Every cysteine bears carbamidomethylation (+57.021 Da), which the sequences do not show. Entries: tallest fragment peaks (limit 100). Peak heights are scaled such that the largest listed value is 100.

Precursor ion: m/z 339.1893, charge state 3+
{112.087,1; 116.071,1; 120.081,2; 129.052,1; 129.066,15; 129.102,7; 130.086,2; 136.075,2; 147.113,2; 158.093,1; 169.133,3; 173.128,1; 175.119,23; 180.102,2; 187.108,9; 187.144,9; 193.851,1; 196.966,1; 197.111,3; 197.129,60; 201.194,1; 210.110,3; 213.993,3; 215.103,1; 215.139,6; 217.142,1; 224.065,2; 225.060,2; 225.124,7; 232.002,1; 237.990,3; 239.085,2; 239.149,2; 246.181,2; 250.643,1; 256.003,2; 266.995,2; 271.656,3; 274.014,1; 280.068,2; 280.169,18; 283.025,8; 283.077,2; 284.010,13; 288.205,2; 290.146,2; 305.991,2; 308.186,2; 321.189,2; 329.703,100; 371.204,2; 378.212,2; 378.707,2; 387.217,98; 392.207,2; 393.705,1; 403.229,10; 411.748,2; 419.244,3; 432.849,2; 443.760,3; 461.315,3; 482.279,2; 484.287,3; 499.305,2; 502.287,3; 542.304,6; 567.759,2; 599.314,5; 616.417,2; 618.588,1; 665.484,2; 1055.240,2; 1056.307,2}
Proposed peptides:
1. EIDVRIDR 0.50
2. EIDVRLDR 0.50
These differ only by I and L, which have the same mass.
Annotated peaks under the best match: 112.087 (imm(R-NH3)) | 158.093 (y1-NH3) | 175.119 (y1) | 187.108 (internal-DV-CO) | 215.103 (internal-DV) | 215.139 (a2) | 225.124 (b2-H2O) | 271.656 (y4-NH3^2) | 280.169 (y4^2) | 290.146 (y2) | 321.189 (y5-NH3^2) | 329.703 (y5^2) | 371.204 (internal-DVR) | 378.212 (y6-H2O^2) | 378.707 (y6-NH3^2) | 387.217 (y6^2) | 403.229 (y3) | 443.760 (y7^2) | 484.287 (internal-IDVR) | 542.304 (y4-NH3)

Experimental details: Species sampled: Homo sapiens. Enzyme used for proteolysis: trypsin. The peptide ions were fragmented by HCD.